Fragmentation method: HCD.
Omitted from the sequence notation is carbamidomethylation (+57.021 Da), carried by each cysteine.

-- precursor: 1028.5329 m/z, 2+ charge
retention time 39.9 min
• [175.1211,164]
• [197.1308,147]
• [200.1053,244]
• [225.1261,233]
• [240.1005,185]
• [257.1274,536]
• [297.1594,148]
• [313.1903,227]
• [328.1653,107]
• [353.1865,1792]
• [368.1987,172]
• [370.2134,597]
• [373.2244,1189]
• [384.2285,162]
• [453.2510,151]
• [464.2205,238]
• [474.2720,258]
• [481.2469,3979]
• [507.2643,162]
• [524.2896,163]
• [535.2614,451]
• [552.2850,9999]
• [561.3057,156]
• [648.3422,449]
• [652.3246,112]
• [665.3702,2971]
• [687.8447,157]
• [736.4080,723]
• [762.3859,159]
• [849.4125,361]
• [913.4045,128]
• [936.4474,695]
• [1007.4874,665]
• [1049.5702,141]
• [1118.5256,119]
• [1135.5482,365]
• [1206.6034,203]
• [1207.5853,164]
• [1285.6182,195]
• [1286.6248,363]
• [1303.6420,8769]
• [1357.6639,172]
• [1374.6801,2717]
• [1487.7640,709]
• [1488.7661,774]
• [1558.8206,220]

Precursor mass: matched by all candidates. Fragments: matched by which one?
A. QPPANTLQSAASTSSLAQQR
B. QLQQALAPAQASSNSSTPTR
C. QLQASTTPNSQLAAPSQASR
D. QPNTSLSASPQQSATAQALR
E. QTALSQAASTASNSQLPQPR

Answer: B
The b and y ions that match come to 2 for A, 16 for B, 2 for C, 1 for D and 1 for E.

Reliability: firm
Identified fragments:
175.1211 → y1
200.1053 → internal-QA
225.1261 → b2-NH3
257.1274 → internal-QQ
297.1594 → internal-PAQ
313.1903 → internal-QAL
328.1653 → internal-QQA
353.1865 → b3-NH3
368.1987 → internal-APAQ
370.2134 → b3
373.2244 → y3
384.2285 → internal-QALA
474.2720 → y4
481.2469 → b4-NH3
552.2850 → b5-NH3
561.3057 → y5
648.3422 → y6
652.3246 → y13++
665.3702 → b6-NH3
687.8447 → y14++
736.4080 → b7-NH3
762.3859 → y7
849.4125 → y8
936.4474 → y9
1007.4874 → y10
1118.5256 → y11-NH3
1135.5482 → y11
1285.6182 → y13-H2O
1286.6248 → y13-NH3
1303.6420 → y13
1357.6639 → y14-NH3
1374.6801 → y14
1487.7640 → y15
1488.7661 → y15 13C